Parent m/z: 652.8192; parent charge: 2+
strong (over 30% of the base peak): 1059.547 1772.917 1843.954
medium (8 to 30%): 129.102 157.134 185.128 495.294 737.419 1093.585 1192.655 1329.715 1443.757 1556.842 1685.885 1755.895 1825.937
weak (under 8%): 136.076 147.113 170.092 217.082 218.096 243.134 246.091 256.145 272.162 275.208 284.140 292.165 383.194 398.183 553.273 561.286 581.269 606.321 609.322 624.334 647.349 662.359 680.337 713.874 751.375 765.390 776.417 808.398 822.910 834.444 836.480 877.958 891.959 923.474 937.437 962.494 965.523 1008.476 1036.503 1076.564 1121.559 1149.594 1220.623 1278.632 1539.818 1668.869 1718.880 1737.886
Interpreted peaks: 147.113 y1 +K, 776.417 y7, 962.494 y8 +W, 1059.547 y9 +P, 246.091 b2 +NM, 129.102 y1-H2O, 218.096 a2
Matches: {"NMPWNVDTLSK": "very likely"}
PTMs: none
Precursor mass error: +0.6 ppm
Share of listed intensity explained: 12%
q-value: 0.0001
Protein's organism: Mus musculus
Observed mass: 1303.624 Da
Residues the ladder does not order: N1-M2, N5-S10

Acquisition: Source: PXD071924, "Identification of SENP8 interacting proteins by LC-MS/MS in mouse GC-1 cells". Sampled organism(s): Mus musculus. The study asks which proteins interact with the deneddylase SENP8 in the mouse spermatogonial cell line GC-1. Flag-tagged SENP8 was overexpressed and pulled down with anti-Flag beads, and the pull-down was compared with a negative control pull-down by label-free LC-MS/MS. Sample details: strain: GC-1 spermatogonial cell line; material: cell lysate; extract: anti-Flag immunoprecipitation, in-gel digest. The sample was digested using trypsin. The mass spectrometer was Orbitrap Fusion Lumos. Fragments with a clear isotope pattern were recalculated as singly charged ions.